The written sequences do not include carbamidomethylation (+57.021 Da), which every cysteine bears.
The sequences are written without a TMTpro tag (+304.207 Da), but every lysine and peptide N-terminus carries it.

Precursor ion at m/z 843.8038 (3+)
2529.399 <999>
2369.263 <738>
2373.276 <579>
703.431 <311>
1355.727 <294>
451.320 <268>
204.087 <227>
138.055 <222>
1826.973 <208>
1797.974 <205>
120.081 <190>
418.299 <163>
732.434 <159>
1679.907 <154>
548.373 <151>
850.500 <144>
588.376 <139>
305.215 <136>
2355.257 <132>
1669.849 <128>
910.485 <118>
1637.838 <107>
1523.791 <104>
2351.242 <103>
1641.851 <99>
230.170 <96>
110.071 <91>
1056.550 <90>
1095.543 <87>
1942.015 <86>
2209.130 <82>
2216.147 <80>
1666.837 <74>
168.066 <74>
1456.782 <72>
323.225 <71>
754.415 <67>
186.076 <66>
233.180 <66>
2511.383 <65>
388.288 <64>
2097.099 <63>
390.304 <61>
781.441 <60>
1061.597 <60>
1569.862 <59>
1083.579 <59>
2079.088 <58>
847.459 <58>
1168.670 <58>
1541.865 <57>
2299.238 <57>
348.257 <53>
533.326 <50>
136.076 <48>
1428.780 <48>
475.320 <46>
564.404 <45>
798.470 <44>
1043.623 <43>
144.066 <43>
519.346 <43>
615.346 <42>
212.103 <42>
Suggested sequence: no confident match

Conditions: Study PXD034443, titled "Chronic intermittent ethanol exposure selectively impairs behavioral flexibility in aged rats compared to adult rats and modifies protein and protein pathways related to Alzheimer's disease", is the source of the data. The biological material was derived from Rattus norvegicus. The sample: material: hippocampus; time: aged (70 weeks old at start); tmt mix: ethanol gavage and water gavage rats; fraction: 15. Protease used: trypsin. What were the spectra measured on? Q Exactive HF.